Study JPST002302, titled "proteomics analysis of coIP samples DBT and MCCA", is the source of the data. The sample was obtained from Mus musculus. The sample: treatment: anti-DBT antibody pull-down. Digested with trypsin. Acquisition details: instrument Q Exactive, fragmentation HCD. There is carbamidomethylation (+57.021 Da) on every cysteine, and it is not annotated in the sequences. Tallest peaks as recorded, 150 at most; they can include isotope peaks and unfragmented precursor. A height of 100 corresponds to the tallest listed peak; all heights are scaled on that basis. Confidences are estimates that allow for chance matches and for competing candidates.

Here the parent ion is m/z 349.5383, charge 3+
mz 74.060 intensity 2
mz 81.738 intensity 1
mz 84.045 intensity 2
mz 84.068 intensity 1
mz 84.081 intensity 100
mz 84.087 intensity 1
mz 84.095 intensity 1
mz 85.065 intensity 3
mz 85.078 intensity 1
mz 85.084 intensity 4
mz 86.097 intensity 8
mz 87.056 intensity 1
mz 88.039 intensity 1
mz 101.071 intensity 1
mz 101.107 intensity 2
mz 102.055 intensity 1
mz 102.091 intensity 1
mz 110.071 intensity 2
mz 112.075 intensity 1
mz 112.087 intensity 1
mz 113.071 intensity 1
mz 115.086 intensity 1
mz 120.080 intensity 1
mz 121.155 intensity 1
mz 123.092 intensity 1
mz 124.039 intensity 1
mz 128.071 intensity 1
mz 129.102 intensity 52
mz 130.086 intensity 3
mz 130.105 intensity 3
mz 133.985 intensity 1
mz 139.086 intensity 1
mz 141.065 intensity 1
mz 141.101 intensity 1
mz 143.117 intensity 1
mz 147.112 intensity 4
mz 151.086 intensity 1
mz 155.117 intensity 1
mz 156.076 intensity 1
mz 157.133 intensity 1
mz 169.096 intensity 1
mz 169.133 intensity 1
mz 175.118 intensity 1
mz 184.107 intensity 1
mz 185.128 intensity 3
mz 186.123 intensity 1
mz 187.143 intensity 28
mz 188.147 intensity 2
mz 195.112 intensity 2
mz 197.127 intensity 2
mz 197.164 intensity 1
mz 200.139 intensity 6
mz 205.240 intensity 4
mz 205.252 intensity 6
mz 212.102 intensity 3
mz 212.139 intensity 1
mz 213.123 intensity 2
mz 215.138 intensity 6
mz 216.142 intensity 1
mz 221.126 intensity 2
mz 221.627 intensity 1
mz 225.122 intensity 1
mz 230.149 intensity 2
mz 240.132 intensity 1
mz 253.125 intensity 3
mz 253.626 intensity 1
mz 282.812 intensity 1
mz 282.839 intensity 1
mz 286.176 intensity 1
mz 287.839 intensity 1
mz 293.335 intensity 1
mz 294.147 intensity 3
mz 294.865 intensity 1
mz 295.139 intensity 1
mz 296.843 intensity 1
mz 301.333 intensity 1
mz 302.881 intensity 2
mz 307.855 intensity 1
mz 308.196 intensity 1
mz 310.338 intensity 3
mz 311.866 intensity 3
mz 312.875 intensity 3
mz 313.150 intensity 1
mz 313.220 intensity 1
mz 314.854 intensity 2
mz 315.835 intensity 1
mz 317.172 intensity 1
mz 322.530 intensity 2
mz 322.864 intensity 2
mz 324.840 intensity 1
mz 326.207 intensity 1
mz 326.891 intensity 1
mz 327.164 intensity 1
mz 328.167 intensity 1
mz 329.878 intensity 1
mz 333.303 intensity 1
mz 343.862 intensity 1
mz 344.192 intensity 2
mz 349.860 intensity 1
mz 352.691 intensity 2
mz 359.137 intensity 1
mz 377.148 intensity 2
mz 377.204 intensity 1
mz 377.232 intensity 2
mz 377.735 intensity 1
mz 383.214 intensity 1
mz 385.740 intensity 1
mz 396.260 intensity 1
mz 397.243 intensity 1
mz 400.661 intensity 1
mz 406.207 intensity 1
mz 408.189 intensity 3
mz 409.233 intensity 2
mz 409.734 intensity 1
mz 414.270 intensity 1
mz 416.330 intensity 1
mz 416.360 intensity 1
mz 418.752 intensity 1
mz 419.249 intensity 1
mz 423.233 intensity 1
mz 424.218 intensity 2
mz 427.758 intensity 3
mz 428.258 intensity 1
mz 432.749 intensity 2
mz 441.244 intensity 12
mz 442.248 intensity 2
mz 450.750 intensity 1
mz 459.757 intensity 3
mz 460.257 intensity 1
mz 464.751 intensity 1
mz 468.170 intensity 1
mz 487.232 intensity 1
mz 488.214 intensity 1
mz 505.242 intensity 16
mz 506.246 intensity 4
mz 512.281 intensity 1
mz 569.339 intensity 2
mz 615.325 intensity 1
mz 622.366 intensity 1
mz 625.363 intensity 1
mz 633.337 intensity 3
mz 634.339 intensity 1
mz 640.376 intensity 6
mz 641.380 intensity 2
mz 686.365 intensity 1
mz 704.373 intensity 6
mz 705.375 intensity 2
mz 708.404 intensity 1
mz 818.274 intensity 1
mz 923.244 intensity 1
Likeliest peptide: KTLAKPNM[+15.9949]K
Chance of being right: 99%
Close rivals: none
Explained intensity: 64%
Bonds covered: 8 of 8
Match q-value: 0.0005
Protein: Trifunctional enzyme subunit beta, mitochondrial (Hadhb, Q99JY0)
Protein positions: 45-53
Protein's organism: Mus musculus
Measured neutral mass: 1045.593 Da
Ions assigned: 147.112: y1, 74.060: y1^2, 294.147: y2, 408.189: y3, 505.242: y4, 253.125: y4^2, 633.337: y5, 317.172: y5^2, 704.373: y6, 352.691: y6^2, 409.233: y7^2, 459.757: y8^2, 230.149: b2, 414.270: b4, 377.232: b7^2, 450.750: b8^2, 129.102: y1-H2O, 130.086: y1-NH3, 344.192: y3-CH4SO, 441.244: y4-CH4SO, 487.232: y4-H2O, 488.214: y4-NH3, 221.126: y4-CH4SO^2, 569.339: y5-CH4SO, 640.376: y6-CH4SO, 427.758: y8-CH4SO^2, 212.139: b2-H2O, 213.123: b2-NH3, 326.207: b3-NH3, 396.260: b4-H2O, 397.243: b4-NH3, 101.107: a1, 343.862: prec-NH3^3, 84.081: K-NH3 immonium, 86.097: L/I immonium, 87.056: N immonium, 130.105: y1-H2O+i, 221.627: y4-CH4SO^2+i, 253.626: y4^2+i, 377.735: b7^2+i, 409.734: y7^2+i, 428.258: y8-CH4SO^2+i, 442.248: y4-CH4SO+i, 460.257: y8^2+i, 506.246: y4+i, 634.339: y5+i, 641.380: y6-CH4SO+i, 705.375: y6+i